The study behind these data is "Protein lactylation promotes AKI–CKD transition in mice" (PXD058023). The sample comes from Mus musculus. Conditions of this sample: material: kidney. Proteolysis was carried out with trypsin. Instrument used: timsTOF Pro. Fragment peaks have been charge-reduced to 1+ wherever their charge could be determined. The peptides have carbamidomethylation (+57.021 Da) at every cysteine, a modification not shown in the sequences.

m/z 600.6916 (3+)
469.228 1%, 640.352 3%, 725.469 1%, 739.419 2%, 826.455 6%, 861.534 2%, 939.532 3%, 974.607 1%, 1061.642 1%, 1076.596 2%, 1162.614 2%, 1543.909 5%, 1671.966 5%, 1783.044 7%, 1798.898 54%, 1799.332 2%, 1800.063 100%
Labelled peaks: 1800.063 is parent; 826.455 is y7; 1671.966 is y14; 1543.909 is y13; 939.532 is y8; 640.352 is y5; 1076.596 is y9; 739.419 is y6; 861.534 is b7; 1061.642 is b9; 974.607 is b8
Proposed sequence: KQLQLLHLSVSLQHR
Confidence: confident
Calculated mass: 1799.0530 Da; Precursor mass error: -0.0 ppm; Cleavages seen: 7 of 14; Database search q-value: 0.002; Neutral mass: 1799.053 Da; Stretches of unproven order: L3-L6, S11-R15